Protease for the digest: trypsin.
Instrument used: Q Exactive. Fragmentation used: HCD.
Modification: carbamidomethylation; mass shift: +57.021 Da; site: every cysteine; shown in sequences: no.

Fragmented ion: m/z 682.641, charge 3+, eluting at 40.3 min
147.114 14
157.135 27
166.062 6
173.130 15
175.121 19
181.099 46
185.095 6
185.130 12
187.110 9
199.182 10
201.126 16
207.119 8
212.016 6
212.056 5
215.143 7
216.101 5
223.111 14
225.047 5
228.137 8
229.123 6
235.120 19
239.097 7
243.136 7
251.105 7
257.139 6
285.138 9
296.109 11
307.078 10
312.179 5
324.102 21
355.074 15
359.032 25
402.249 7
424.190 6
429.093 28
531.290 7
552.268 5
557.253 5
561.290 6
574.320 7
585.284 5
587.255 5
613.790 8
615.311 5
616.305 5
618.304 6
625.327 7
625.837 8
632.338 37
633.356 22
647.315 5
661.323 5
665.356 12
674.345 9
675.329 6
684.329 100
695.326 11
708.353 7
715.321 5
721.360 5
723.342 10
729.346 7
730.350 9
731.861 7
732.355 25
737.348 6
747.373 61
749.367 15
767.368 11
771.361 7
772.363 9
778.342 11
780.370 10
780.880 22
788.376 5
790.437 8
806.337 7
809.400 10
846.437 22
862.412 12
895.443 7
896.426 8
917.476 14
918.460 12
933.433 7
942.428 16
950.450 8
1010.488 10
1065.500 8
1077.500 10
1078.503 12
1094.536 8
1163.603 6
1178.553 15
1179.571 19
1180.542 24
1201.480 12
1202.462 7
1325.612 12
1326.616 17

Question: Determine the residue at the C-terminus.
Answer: R, that is, arginine.

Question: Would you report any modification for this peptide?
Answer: No, nothing to report.

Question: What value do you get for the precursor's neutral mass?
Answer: 2044.901 Da, found by subtracting 1.00728 from the m/z and multiplying the difference by 3.

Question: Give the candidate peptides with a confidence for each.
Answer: YCYPHFTCAVDTENIR (confidence 0.99)

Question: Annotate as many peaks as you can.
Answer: [(175.12, "y1"), (257.14, "y4-18^2"), (296.11, "a2"), (324.10, "b2"), (402.25, "y3"), (531.29, "y4"), (615.31, "y5-17"), (632.34, "y5"), (723.34, "y12-17^2"), (729.35, "y6-18"), (730.35, "y6-17"), (747.37, "y6"), (771.36, "y13-18^2"), (780.37, "y13^2"), (846.44, "y7"), (917.48, "y8"), (1077.50, "y9"), (1078.50, "y9 M+1"), (1178.55, "y10"), (1325.61, "y11"), (1326.62, "y11 M+1")]

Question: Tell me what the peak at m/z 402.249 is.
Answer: m/z 402.249, ion y3, the last 3 residues (NIR), charge 1+.

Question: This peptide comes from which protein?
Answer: Guanine nucleotide-binding protein G(s) subunit alpha isoforms short (GNAS, P63092), residues 358 to 373; it is shared, with other genes numbering 1.

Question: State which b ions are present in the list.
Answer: b2.

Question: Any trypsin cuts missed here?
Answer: Zero missed sites.